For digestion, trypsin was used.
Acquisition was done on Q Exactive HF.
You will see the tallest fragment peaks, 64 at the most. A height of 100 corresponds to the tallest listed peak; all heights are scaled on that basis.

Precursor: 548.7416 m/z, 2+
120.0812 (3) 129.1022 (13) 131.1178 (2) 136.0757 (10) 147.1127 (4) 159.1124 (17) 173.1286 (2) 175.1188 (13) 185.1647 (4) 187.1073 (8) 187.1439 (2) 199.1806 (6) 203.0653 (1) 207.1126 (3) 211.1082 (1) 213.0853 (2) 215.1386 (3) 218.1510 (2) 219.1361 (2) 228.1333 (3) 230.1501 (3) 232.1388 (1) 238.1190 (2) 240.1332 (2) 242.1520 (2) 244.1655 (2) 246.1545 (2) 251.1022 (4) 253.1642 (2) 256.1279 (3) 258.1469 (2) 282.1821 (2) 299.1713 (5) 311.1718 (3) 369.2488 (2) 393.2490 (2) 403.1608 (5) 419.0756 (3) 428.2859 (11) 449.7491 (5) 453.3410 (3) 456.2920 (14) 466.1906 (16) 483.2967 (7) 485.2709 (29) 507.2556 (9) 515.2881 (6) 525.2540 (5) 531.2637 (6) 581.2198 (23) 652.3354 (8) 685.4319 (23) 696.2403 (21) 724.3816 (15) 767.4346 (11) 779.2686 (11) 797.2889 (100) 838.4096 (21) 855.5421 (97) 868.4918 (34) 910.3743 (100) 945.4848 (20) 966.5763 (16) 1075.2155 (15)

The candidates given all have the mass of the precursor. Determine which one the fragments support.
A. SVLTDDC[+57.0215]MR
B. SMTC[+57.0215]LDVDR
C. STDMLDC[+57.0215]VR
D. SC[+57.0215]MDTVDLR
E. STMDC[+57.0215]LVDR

Candidate A. Matched b and y ions: 7 for A, 1 for B, 1 for C, 1 for D and 1 for E.

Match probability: 0.99
Peak identities: 159.1124 -> a2, 175.1188 -> y1, 187.1073 -> b2, 187.1439 -> LT-CO internal, 215.1386 -> LT internal, 282.1821 -> b3-H2O, 466.1906 -> y3, 581.2198 -> y4, 696.2403 -> y5, 797.2889 -> y6, 910.3743 -> y7